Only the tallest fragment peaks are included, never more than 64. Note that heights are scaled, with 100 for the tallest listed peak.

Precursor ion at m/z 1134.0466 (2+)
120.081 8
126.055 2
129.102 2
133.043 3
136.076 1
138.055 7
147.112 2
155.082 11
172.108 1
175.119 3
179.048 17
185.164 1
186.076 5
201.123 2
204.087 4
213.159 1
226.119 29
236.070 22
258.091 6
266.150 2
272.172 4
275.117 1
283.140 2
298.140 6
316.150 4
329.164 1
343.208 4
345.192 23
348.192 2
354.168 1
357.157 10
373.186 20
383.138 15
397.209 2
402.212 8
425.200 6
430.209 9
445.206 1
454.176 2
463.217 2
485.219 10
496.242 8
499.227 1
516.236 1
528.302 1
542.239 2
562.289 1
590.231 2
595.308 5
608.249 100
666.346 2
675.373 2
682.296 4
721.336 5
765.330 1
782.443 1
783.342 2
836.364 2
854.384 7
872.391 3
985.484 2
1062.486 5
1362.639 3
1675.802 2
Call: VLDSLFPC[Carbamidomethyl]VQGGTTAIPGAFGC[Carbamidomethyl]
Estimated probability: 0.90
Formula: C100H155N25O31S2 | Precursor error: +1.1 ppm | Share of listed intensity explained: 69% | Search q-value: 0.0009 | Residues the ladder does not order: V1-L2, D3-L5, P7-A15, P17-G18
Fragment annotation: y1 +C[Carbamidomethyl] (179.048), y2 +G (236.070), y3 +F (383.138), y4 +A (454.176), y6 +PG (608.249), y7 +I (721.336), b2 +VL (213.159), b5 +DSL (528.302), b6 +F (675.373), b4-18 (397.209), a2 (185.164), internal-PG (155.082), internal-SL (201.123), internal-PGA (226.119), internal-PC[Carbamidomethyl] (258.091), internal-LDS-18 (298.140), internal-LDS (316.150), internal-SLF (348.192), internal-PC[Carbamidomethyl]V (357.157), internal-PGAF (373.186), internal-PGAFG (430.209), internal-DSLF (463.217), internal-PC[Carbamidomethyl]VQ (485.219), internal-PC[Carbamidomethyl]VQG (542.239), imm F (120.081), imm C(cam) (133.043)

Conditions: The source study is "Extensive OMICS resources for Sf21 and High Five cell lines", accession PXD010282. Species in the dataset: Spodoptera frugiperda and Trichoplusia ni. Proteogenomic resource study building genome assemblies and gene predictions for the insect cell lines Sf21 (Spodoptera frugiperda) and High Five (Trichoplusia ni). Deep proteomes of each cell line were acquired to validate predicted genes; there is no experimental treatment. The sample: strain: Sf21; material: cells; extract: tryptic peptides, high pH reversed-phase prefractionated; method: MaxQuant Andromeda peak list, HCD FTMS. The proteins underwent trypsin digestion. The software merged each recognised isotope cluster into one peak at charge 1.